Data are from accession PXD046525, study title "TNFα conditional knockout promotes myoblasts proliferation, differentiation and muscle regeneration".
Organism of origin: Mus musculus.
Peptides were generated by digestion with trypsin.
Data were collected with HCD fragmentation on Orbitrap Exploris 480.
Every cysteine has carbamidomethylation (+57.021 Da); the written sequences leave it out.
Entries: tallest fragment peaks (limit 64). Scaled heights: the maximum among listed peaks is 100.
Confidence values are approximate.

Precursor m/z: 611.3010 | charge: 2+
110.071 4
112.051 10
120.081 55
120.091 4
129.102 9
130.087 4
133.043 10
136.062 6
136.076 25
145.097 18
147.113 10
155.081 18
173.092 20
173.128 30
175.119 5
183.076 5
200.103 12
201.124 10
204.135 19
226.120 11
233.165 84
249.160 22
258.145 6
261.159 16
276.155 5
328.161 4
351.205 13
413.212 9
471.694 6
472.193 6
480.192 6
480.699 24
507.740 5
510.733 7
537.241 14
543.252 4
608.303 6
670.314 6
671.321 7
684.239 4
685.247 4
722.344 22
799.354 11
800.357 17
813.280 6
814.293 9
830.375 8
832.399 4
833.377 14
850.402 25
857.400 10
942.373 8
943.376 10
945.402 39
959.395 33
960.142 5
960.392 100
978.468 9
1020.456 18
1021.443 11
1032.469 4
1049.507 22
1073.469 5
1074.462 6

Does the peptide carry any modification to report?
No reportable modification.

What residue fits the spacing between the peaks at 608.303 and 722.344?
Taking the difference yields 114.041, in agreement with asparagine (N), residue mass 114.043.

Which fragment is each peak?
* 120.081 = F immonium
* 129.102 = y1-H2O
* 130.087 = y1-NH3
* 145.097 = a2
* 147.113 = y1
* 155.081 = b2-H2O
* 173.092 = b2
* 204.135 = y2
* 226.120 = b3-H2O
* 328.161 = internal AQQ
* 351.205 = y3
* 608.303 = y5
* 722.344 = y6
* 832.399 = y7-H2O
* 833.377 = y7-NH3
* 850.402 = y7
* 978.468 = y8
* 1032.469 = y9-NH3
* 1049.507 = y9

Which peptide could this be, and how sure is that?
ATAQQNQEFGK - high
Probable co-eluting peptide: FICEQEHEK/2 at m/z 610.28, with b2 261.159, y2 276.155, y3 413.212, y5 670.314, y6 799.354, y7 959.395